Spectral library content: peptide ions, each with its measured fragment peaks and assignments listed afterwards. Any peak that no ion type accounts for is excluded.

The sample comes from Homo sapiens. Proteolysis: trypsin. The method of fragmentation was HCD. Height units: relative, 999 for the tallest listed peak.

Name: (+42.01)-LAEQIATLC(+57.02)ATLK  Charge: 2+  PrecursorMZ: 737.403
101.071 141 imm Q
102.055 162 imm E
128.107 216 a1
129.102 97 y1-H2O
130.086 101 y1-NH3
147.113 274 y1
156.102 440 b1
173.092 253 internal-AT
201.087 999 internal-AE
227.139 860 b2
240.098 356 internal-EQ-H2O
258.108 359 internal-EQ
260.197 148 y2
311.134 100 internal-AEQ-H2O
315.111 56 internal-C(+57.02)AT-H2O
329.146 578 internal-AEQ
333.122 114 internal-C(+57.02)AT
356.181 578 b3
361.243 170 y3
432.284 168 y4
484.239 247 b4
592.312 304 y5
597.326 184 b5
705.400 232 y6
806.445 359 y7
859.466 56 y8-H2O
877.482 859 y8
990.564 351 y9
1118.617 150 y10
ID confidence: confident

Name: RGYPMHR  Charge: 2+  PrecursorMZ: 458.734
110.072 323 imm H
112.088 83 imm R-NH3
157.109 127 y1-H2O
158.093 139 y1-NH3
175.120 999 y1
197.104 106 b2-NH3
371.677 60 b6²⁺
377.195 90 b3
450.221 450 prec-NH3²⁺
540.273 191 y4
577.291 228 a5
588.264 108 b5-NH3
605.287 405 b5
703.337 77 y5
714.352 356 a6
725.323 96 b6-NH3
742.349 364 b6
760.357 238 y6
ID confidence: confident

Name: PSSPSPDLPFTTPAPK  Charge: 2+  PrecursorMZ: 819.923
157.097 201 a2
167.082 185 b2-H2O
185.092 342 b2
244.165 570 y2
254.113 629 b3-H2O
272.123 358 b3
412.254 442 y4
456.208 220 b5
510.254 182 internal-PSPDL
592.318 399 y11²⁺
684.358 199 y13²⁺
718.875 227 y14-H2O²⁺
719.373 245 y14-NH3²⁺
727.876 320 y14²⁺
811.412 282 prec-NH3²⁺
858.470 999 y8
971.555 369 y9
1183.632 857 y11
1270.661 242 y12
1367.715 610 y13
ID confidence: confident